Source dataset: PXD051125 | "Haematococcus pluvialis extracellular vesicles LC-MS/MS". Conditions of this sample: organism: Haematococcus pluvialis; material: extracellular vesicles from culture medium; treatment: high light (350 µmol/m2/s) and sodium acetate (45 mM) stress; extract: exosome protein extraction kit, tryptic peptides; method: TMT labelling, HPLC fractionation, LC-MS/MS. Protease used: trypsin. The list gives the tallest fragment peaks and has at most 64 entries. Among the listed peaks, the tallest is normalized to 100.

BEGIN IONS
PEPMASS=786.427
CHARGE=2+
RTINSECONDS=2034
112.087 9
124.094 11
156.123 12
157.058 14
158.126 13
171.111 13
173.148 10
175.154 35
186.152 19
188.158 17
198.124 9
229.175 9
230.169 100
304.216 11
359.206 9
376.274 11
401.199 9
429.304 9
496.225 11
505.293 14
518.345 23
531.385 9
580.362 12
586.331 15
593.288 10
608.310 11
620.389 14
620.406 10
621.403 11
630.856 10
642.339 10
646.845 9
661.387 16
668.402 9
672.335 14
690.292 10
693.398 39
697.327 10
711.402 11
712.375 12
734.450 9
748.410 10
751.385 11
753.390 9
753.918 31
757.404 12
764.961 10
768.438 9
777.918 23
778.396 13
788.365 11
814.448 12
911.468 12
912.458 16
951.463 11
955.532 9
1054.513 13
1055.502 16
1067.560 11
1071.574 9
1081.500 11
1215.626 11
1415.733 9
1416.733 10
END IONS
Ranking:
1) (+229.16)-QFGVYDDAAK(+229.16)	90%
Modified residues: a TMT 6/10/11-plex tag on the N-terminus and a TMT 6/10/11-plex tag on K10
Theoretical neutral mass: 1570.8397 Da
Bonds covered: 5 of 9
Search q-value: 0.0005
Protein: EF-hand domain-containing protein (HaLaN_01068, A0A699Y8D6)
Protein positions: 48-57
Residues the ladder does not order: Q1-F2, G3-V4
Peak annotations: [(230.17, "tag ion"), (777.92, "p-NH3++"), (518.35, "y3"), (661.39, "b4"), (505.29, "b2"), (1054.51, "b7"), (911.47, "y6"), (1067.56, "y8"), (376.27, "y1"), (748.41, "y5"), (429.30, "y2-H2O")]